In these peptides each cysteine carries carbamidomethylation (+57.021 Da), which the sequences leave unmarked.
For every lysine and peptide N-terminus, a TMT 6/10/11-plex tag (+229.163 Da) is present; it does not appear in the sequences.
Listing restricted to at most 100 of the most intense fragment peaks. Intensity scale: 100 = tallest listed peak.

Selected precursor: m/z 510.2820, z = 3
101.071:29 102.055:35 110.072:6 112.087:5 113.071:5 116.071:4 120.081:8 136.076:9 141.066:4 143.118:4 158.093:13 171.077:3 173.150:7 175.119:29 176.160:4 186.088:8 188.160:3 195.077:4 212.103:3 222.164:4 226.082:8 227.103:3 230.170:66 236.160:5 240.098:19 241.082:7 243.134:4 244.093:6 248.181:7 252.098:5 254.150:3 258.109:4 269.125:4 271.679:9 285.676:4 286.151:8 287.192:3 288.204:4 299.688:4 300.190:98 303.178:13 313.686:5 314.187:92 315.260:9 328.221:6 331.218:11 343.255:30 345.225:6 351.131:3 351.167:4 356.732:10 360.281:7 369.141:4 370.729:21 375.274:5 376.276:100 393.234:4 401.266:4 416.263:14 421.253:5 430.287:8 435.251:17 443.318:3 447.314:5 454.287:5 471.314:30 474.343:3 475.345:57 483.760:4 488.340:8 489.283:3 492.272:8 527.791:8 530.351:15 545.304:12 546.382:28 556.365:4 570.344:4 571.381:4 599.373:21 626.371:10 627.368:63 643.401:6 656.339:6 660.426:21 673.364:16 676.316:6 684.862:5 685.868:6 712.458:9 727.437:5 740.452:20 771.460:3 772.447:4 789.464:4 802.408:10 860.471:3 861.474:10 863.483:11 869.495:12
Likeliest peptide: LQQQEQEIQR, very high, 99%
PTMs: only the fixed ones
Calculated monoisotopic mass: 1527.8208 Da
Precursor mass error: +2.2 ppm
Bond coverage: 9 of 9
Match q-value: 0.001
From protein: Arginine--tRNA ligase, cytoplasmic (RARS1, A0A669DLA4)
Residues: 12-21
Species: Oreochromis niloticus
Observed mass: 1527.824 Da
Order not shown by the fragments: none
Interpreted peaks:
whole tag: 230.170
imm E: 102.055
b_1: 343.255
b_2: 471.314
y_1: 175.119
imm Q: 101.071
b_3: 599.373
y_5: 673.364
y_3: 416.263
y_1-17: 158.093
y_2: 303.178
y_4: 545.304
y_6: 802.408
a_1: 315.260
y_2-17: 286.151
y_5-17: 656.339
imm R-17: 112.087
b_4: 727.437
b_2-17: 454.287
a_3: 571.381
a_2: 443.318

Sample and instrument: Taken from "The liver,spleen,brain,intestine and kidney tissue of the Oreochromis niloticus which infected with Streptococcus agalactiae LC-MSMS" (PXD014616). Organism of origin: Oreochromis niloticus niloticus. Nile tilapia were infected with a virulent Streptococcus agalactiae strain (HN016) or its attenuated passage-derived strain (YM001), alongside uninfected controls, to study how the pathogen causes acute meningitis. Host tissues were analysed by TMT-labelled quantitative proteomics with high-pH peptide fractionation. The sample: fraction: 5. The sample was digested using trypsin. The instrument in this experiment was Q Exactive; ions were fragmented by HCD.